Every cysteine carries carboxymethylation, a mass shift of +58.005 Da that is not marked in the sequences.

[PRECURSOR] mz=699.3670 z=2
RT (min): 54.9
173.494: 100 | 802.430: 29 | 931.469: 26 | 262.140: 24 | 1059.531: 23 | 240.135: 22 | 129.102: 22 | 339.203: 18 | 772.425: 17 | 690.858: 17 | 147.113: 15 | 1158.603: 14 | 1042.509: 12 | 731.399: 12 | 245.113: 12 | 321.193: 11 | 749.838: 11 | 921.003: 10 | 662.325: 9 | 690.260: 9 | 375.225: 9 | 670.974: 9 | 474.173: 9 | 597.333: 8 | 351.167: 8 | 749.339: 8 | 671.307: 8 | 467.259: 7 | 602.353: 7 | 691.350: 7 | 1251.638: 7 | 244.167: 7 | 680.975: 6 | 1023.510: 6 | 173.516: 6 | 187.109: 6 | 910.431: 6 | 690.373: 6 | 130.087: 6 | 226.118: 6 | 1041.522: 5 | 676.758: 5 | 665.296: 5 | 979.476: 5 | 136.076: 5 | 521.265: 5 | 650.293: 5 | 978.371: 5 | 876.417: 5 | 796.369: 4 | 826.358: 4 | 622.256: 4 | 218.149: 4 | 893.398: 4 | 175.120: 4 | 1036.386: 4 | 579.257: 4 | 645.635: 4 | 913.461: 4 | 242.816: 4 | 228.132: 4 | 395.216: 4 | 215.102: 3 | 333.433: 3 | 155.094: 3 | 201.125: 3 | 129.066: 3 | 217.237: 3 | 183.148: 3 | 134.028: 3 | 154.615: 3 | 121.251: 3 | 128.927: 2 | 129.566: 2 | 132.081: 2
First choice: [-17.0265]-QKVQEAENLLDK
Probability correct: 99%
Mods: cyclisation to pyroglutamate on the N-terminus | Elemental formula: C60H100N16O22 | Theoretical neutral mass: 1396.7198 Da | Error: -0.3 ppm | Explained intensity: 48% | Cleavages seen: 10 of 11 | Neutral mass: 1396.719 Da
Fragment annotation: 802.430 -> y7 | 931.469 -> y8 | 262.140 -> y2 | 1059.531 -> y9 | 240.135 -> b2 | 129.102 -> y1-H2O | 339.203 -> b3 | 690.858 -> parent-NH3 2+ | 147.113 -> y1 | 1158.603 -> y10 | 1042.509 -> y9-NH3 | 731.399 -> y6 | 245.113 -> y2-NH3 | 321.193 -> b3-H2O | 375.225 -> y3 | 467.259 -> b4 | 602.353 -> y5 | 1251.638 -> b11 | 1023.510 -> b9 | 910.431 -> b8 | 690.373 -> parent-H2O 2+ | 130.087 -> y1-NH3 | 1041.522 -> y9-H2O | 521.265 -> y9-H2O 2+ | 893.398 -> b8-NH3 | 913.461 -> y8-H2O | 228.132 -> int(VQ)

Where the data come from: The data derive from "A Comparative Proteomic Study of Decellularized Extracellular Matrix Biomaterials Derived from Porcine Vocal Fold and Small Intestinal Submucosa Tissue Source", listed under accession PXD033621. The sample was obtained from Sus scrofa. Recorded for this sample: material: vocal fold; treatment: native (not decellularized). Proteolysis was carried out with trypsin. Instrument: Orbitrap Fusion.